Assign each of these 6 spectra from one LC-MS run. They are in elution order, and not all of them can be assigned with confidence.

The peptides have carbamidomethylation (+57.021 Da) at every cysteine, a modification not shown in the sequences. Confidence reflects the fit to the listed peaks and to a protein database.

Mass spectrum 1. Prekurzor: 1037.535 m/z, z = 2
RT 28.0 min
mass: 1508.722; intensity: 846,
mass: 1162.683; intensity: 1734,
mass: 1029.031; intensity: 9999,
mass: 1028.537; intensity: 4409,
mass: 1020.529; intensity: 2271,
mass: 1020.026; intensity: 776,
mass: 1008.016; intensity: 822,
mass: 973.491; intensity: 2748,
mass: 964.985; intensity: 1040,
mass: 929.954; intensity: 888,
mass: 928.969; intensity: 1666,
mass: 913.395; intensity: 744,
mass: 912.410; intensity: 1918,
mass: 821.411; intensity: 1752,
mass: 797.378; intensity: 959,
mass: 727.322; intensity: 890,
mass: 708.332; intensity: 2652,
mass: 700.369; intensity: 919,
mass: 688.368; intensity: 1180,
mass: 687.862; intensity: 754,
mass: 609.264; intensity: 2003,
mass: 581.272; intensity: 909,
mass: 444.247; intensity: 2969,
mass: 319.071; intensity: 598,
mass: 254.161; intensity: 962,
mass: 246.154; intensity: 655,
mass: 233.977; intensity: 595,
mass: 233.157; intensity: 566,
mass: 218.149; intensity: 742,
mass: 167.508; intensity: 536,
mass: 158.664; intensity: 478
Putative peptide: RPLRPQVVTDDD(-h2o)GQAPEAK
Estimated probability: 0.35
Competing matches: RPLRPQVVTDD(-h2o)DGQAPEAK, 0.05
Explained peaks (top candidate):
ion	m/z
y2	218.149
y4	444.247
y7	700.369
y8	797.378
y9	912.410
b2	254.161
b10	1162.683
b12^2	687.862
b17^2	928.969
precursor-H2O^2	1028.537
precursor-NH3^2	1029.031
b12^2 isotope	688.368

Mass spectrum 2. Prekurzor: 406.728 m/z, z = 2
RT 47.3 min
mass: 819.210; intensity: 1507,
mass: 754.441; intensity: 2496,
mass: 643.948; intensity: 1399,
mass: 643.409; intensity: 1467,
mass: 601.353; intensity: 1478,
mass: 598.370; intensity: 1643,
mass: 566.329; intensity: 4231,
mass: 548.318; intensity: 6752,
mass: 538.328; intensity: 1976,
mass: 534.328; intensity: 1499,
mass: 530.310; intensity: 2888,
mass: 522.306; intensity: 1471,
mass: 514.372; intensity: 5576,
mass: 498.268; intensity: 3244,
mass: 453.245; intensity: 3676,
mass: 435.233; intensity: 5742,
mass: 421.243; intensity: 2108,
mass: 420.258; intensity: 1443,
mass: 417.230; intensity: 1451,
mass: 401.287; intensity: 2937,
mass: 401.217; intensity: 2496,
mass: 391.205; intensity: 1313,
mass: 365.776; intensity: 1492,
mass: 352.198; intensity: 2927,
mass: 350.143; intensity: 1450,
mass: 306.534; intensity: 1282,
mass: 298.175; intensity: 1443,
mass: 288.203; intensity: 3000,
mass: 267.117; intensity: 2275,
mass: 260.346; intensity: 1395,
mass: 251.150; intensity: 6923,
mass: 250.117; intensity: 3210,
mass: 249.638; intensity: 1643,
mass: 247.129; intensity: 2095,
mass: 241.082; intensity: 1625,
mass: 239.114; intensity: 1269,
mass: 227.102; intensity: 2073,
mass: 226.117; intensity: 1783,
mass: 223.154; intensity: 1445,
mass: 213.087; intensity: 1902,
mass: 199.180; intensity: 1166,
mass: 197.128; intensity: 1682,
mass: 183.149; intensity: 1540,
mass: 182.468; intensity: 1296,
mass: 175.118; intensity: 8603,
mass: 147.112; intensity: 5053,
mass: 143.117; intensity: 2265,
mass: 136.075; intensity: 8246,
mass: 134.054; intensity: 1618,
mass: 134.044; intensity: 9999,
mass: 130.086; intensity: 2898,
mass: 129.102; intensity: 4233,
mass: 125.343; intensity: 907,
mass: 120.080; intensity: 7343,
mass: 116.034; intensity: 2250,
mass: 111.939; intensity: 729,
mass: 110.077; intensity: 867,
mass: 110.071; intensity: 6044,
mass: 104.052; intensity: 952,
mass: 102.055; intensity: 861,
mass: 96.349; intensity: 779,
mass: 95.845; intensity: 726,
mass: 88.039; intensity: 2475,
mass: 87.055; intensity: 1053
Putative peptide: LHTTLLD
Estimated probability: 0.95
Explained peaks:
ion	m/z
y1	134.044
y2	247.129
b2	251.150
b3	352.198
b4	453.245
b5	566.329
y1-H2O	116.034
b4-H2O	435.233
b5-H2O	548.318
a2	223.154
D immonium	88.039
H immonium	110.071

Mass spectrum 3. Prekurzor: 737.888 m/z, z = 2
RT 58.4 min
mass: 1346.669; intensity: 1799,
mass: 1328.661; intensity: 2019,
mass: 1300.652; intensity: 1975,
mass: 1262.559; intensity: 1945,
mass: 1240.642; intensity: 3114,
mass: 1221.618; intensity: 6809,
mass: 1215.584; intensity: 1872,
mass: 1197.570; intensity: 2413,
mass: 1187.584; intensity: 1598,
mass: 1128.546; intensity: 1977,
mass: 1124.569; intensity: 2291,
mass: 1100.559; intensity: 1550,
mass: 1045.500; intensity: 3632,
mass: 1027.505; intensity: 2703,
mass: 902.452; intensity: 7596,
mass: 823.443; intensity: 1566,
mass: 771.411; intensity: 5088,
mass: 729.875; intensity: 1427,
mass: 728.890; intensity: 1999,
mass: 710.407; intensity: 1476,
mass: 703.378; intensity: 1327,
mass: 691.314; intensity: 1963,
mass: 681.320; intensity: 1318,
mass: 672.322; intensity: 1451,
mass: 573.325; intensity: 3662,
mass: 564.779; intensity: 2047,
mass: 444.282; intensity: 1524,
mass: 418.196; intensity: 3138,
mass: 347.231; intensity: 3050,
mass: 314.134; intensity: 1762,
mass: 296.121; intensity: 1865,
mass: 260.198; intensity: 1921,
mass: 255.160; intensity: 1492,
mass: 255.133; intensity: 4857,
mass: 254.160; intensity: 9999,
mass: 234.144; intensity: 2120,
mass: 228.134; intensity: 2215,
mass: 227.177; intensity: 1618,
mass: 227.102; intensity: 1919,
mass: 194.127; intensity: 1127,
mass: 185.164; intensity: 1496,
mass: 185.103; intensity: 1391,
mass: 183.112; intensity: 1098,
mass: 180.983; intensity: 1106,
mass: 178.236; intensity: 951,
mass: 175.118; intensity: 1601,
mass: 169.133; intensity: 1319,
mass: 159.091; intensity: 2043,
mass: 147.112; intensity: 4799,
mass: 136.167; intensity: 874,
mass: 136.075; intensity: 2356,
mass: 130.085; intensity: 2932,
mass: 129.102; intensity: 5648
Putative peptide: PRPPPPEMPESLK
Estimated probability: 0.99
Explained peaks:
ion	m/z
y1	147.112
y2	260.198
y3	347.231
y5	573.325
y9	1027.505
y10	1124.569
y11	1221.618
b2	254.160
b7	771.411
b8	902.452
b10	1128.546
b10^2	564.779
b11	1215.584
b12	1328.661
y1-H2O	129.102
y1-NH3	130.085
b11-H2O	1197.570
a10	1100.559
a11	1187.584
precursor-H2O^2	728.890
PE internal	227.102
PES-H2O internal	296.121
PES internal	314.134

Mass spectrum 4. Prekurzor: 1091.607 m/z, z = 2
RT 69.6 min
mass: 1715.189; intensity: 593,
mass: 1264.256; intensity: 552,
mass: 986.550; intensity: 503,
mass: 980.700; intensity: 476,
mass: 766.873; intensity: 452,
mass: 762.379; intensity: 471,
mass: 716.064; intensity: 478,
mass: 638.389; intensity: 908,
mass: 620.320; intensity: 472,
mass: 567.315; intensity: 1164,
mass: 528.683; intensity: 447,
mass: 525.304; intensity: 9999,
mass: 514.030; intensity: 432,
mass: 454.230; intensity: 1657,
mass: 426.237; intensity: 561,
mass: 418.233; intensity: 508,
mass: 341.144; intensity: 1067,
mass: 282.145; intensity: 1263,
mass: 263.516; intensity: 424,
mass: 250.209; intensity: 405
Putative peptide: TIPNVIISHRYKAQDTPAR at M+2
Estimated probability: 0.40
Explained peaks:
ion	m/z
b4	426.237
b5	525.304
b6	638.389

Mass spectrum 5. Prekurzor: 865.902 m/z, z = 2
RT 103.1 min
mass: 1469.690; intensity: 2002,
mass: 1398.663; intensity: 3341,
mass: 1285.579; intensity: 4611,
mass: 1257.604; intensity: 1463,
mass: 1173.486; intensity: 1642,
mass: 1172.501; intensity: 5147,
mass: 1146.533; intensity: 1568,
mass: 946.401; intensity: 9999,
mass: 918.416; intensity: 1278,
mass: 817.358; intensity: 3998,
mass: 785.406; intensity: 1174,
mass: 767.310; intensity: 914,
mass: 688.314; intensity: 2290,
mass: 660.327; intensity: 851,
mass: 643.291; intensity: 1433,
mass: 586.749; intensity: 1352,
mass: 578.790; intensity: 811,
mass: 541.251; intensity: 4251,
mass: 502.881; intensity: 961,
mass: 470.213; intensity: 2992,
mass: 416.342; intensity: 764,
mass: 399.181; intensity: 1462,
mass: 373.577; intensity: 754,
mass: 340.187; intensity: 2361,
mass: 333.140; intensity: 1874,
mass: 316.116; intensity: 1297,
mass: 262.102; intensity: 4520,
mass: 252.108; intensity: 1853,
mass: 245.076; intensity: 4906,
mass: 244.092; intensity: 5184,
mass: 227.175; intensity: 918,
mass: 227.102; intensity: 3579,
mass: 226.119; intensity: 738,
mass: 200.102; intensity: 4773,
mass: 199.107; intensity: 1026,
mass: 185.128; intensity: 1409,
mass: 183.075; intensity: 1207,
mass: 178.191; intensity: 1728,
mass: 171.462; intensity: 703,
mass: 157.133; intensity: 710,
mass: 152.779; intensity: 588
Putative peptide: GGHFAAFEEPELLAQD
Estimated probability: 0.99
Explained peaks:
ion	m/z
y2	262.102
y3	333.140
y7	785.406
b3	252.108
b4	399.181
b5	470.213
b6	541.251
b7	688.314
b8	817.358
b9	946.401
b11	1172.501
b11^2	586.749
b12	1285.579
b12^2	643.291
b13	1398.663
b14	1469.690
y2-H2O	244.092
y2-NH3	245.076
y3-NH3	316.116
a7	660.327
LA-CO internal	157.133
LA internal	185.128
EP-CO internal	199.107
AQ internal	200.102
EP internal	227.102
LL internal	227.175
PEL internal	340.187

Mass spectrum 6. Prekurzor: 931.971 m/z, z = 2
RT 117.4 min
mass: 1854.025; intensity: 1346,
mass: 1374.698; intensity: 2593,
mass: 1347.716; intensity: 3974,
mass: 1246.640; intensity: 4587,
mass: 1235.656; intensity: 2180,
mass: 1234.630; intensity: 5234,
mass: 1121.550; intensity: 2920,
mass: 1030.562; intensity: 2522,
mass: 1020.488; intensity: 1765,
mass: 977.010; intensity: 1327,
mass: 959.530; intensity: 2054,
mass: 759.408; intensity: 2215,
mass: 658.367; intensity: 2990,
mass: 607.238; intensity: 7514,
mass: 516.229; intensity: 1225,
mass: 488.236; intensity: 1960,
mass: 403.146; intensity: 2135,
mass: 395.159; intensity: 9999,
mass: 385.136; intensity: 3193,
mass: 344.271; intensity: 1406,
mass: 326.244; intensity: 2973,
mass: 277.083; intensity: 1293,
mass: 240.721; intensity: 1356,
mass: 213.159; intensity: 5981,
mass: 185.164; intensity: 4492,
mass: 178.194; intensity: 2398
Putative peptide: EASDIILTD(-h2o)DNFTSIVK
Estimated probability: 0.15
Competing matches: EASDIILTDD(-h2o)NFTSIVK, 0.15; EASDIILTDDNFT(-h2o)SIVK, 0.05
Explained peaks (top candidate):
ion	m/z
y10	1121.550
y11	1234.630
y12	1347.716
b4	403.146
b5	516.229
b4-H2O	385.136
a5	488.236

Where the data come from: The analysed material came from Homo sapiens. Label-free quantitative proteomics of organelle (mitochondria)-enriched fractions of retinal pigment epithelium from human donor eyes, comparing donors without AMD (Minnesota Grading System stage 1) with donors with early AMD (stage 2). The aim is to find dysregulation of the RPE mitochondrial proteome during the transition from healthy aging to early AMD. Sample details: material: retinal pigment epithelium, organelle-enriched fraction; clinical group: early AMD (Minnesota Grading System stage 2). Proteins were cut into peptides with trypsin. Instrument used: Orbitrap Fusion Lumos.